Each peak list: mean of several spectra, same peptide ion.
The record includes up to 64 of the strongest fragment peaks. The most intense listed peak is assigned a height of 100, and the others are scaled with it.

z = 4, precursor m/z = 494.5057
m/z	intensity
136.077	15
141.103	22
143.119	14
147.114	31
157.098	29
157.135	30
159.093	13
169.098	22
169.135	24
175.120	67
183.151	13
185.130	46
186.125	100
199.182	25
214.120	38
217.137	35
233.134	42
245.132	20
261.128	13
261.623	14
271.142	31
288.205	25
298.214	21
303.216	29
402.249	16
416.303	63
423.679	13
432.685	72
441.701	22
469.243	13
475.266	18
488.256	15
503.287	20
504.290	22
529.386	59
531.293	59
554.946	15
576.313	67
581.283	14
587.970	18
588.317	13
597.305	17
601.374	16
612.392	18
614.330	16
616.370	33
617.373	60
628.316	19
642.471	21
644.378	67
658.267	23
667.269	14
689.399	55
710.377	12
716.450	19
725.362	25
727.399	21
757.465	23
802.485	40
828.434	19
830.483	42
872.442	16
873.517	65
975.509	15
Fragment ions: 175.120 [y1], 186.125 [a2], 214.120 [b2], 303.216 [y2], 416.303 [y3], 529.386 [y4], 554.946 [y16+++], 587.970 [y17+++], 642.471 [y5], 710.377 [y13++], 872.442 [y17-H2O++]
Ranked matches:
- NVVAGDPSPDGQGTLLIKR, carrying a potassium ion in place of a proton (+37.956 Da) at an undetermined site | high

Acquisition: Source organism: Escherichia coli. MS/MS fragmentation: HCD.